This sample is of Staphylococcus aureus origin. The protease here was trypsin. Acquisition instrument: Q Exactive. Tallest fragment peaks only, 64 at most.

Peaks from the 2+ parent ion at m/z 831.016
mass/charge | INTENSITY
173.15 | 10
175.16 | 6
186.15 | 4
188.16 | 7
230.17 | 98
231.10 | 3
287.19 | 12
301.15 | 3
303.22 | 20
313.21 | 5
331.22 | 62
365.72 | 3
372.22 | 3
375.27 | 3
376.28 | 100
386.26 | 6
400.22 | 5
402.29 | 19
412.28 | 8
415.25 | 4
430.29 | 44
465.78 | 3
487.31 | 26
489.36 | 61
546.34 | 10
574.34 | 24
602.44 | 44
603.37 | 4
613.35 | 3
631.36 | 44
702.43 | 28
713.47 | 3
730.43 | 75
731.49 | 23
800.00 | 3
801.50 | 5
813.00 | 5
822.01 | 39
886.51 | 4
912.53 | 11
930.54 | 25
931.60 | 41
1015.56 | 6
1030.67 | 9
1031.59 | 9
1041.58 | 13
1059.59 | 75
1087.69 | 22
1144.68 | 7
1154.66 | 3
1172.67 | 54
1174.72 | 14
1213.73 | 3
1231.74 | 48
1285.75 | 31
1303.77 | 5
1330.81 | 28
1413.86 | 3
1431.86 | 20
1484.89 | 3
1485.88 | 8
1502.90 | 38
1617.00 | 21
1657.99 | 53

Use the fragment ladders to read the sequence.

Charge 2+ and m/z 831.016 put the neutral mass of the precursor at 1660.017 Da.

y series from the C-terminal end, starting value H2O + H+ (19.018):
y1 376.28: +357.26 = K(+229.16)
y2 489.36: +113.08 = L/I
y3 602.44: +113.08 = L/I
y4 731.49: +129.05 = E
y6 931.60: +200.11 = a gap that fits L/I + S, or T + V (order open)
y7 1030.67: +99.07 = V
y8 1087.69: +57.02 = G
y9 1174.72: +87.03 = S
y10 1231.74: +57.02 = G
y11 1330.81: +99.07 = V
Spacing between the final y ion and MH+: 330.21 = T with the terminal +229.16

b series from the N-terminal end, starting value H+ (1.007):
b1 331.22: +330.21 = T with the terminal +229.16
b2 430.29: +99.07 = V
b3 487.31: +57.02 = G
b4 574.34: +87.03 = S
b5 631.36: +57.02 = G
b6 730.43: +99.07 = V
b8 930.54: +200.11 = a gap that fits L/I + S, or T + V (order open)
b9 1059.59: +129.05 = E
b10 1172.67: +113.08 = L/I
b11 1285.75: +113.08 = L/I
Step from the final b ion to the whole peptide (MH+ - H2O): 357.26 = K(+229.16)

The steps fix [TMT6plex]-TVGSGV<200.11>ELLK[TMT6plex], where a mass stands for residues that they leave open. L = Leu or Ile.

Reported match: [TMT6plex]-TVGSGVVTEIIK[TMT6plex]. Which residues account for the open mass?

The gap of 200.11 is VT, calculated 200.116.
Its calculated mass is 1660.018 Da, and the precursor gives 1660.017.

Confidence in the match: 99%
Assigned peaks: 230.17 (tag ion), 231.10 (internal TE), 301.15 (internal VGSG), 303.22 (a1+), 331.22 (b1+), 376.28 (y1+), 402.29 (a2+), 412.28 (b2-H2O+), 430.29 (b2+), 487.31 (b3+), 489.36 (y2+), 546.34 (a4+), 574.34 (b4+), 602.44 (y3+), 603.37 (a5+), 613.35 (b5-H2O+), 631.36 (b5+), 702.43 (a6+), 713.47 (y4-H2O+), 730.43 (b6+), 731.49 (y4+), 822.01 (p-H2O++), 912.53 (b8-H2O+), 930.54 (b8+), 931.60 (y6+), 1030.67 (y7+), 1031.59 (a9+), 1041.58 (b9-H2O+), 1059.59 (b9+), 1087.69 (y8+), 1144.68 (a10+), 1154.66 (b10-H2O+), 1172.67 (b10+), 1174.72 (y9+), 1213.73 (y10-H2O+), 1231.74 (y10+), 1285.75 (b11+), 1330.81 (y11+)